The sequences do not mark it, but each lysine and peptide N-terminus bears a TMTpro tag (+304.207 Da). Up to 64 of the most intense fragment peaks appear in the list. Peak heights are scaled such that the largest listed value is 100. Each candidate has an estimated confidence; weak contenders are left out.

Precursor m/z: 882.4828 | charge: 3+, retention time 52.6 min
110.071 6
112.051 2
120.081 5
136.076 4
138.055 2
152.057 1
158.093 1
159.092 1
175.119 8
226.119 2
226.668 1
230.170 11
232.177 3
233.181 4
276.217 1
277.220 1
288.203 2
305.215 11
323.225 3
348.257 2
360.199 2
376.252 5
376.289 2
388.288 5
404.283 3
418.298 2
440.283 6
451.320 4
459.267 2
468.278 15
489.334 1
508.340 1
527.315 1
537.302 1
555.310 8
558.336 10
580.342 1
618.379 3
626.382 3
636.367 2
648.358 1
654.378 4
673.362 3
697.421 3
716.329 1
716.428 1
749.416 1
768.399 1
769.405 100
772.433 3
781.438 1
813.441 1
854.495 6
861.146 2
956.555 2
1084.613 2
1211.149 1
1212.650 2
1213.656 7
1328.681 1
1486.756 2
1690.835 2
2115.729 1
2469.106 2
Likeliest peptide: AM[Oxidation]KGFGTDEQAIVDVVANR - high
Modifications: oxidation on M2
Chemical formula: C102[13C]14H191N27[15N]4O36S
Matched intensity: 23%
Bond coverage: 13 of 18
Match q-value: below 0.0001
Precursor neutral mass: 2644.427 Da
Order not fixed by the main ion series: M2-K3, G4-F5, G6-T7, A11-I12, A17-N18
Annotation:
120.081: imm. F
158.093: y1-NH3
175.119: y1
305.215: cleaved tag
348.257: a1
360.199: y3
376.252: b1
459.267: y4
558.336: y5
580.342: b5++
673.362: y6
772.433: y7
861.146: p-CH4SO+++
956.555: y9
1084.613: y10
1213.656: y11
1328.681: y12
1486.756: y14
1690.835: y16

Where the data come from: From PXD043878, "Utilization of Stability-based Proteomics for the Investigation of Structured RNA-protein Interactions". Sampled organism(s): Homo sapiens. Conditions of this sample: strain: LNCaP; material: nuclear lysate. Protease used: trypsin. Acquisition: HCD on Orbitrap Exploris 480.